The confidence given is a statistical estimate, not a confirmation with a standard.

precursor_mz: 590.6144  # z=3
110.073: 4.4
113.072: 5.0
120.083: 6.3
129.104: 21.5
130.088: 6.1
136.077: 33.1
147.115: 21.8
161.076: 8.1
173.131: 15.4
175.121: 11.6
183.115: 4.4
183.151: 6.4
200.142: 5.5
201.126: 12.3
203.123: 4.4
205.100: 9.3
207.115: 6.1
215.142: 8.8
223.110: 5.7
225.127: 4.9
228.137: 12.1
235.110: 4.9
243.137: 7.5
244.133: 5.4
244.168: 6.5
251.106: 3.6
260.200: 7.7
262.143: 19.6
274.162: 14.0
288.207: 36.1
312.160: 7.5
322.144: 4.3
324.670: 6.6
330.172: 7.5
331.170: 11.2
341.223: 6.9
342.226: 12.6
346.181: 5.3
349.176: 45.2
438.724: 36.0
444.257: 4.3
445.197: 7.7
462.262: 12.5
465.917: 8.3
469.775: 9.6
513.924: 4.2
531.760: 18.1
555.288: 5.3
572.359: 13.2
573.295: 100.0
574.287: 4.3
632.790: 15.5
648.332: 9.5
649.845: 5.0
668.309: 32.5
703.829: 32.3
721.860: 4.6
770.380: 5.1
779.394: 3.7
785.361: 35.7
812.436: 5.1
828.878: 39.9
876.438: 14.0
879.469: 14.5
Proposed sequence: ISYAASDADLDEGMRR (prob. 99%)
Molecular formula: C72H116N22O28S
Monoisotopic mass: 1768.8050 Da
Mass error: +9.2 ppm
Share of listed intensity explained: 40%
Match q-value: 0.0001
Fragment matches: 175.121 -> y1; 462.262 -> y3; 648.332 -> y5; 324.670 -> y5++; 876.438 -> y7; 438.724 -> y7++; 531.760 -> y9++; 632.790 -> y11++; 668.309 -> y12++; 703.829 -> y13++; 785.361 -> y14++; 828.878 -> y15++; 201.126 -> b2; 444.257 -> y3-H2O; 183.115 -> b2-H2O; 346.181 -> b3-H2O; 173.131 -> a2; 322.144 -> int. SYA; 136.077 -> Y immonium

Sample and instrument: Protease used: trypsin. The instrument in this experiment was Q Exactive HF-X; ions were fragmented by HCD.